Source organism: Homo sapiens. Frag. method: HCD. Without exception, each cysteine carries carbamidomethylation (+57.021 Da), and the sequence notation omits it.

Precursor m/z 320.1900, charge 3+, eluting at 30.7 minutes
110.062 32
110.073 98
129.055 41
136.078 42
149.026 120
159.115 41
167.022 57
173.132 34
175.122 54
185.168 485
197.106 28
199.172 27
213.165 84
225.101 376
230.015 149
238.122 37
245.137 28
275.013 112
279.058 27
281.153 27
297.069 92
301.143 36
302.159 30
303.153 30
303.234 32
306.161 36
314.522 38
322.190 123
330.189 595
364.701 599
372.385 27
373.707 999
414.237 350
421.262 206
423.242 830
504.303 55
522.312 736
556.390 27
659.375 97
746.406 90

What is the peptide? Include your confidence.
LVSHTVFR, secure, 99%

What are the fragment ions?
373.707 y6²⁺; 423.242 y7²⁺; 522.312 y4; 364.701 y6-H2O²⁺; 330.189 y5²⁺; 185.168 a2; 225.101 int SH; 414.237 y7-H2O²⁺; 421.262 y3; 322.190 y2; 110.073 imm H; 659.375 y5; 746.406 y6; 213.165 b2; 504.303 y4-H2O; 175.122 y1; 197.106 int SH-CO

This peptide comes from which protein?
Zinc finger protein 462 (ZNF462, Q96JM2), residues 1654 to 1661.

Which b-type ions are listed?
b2.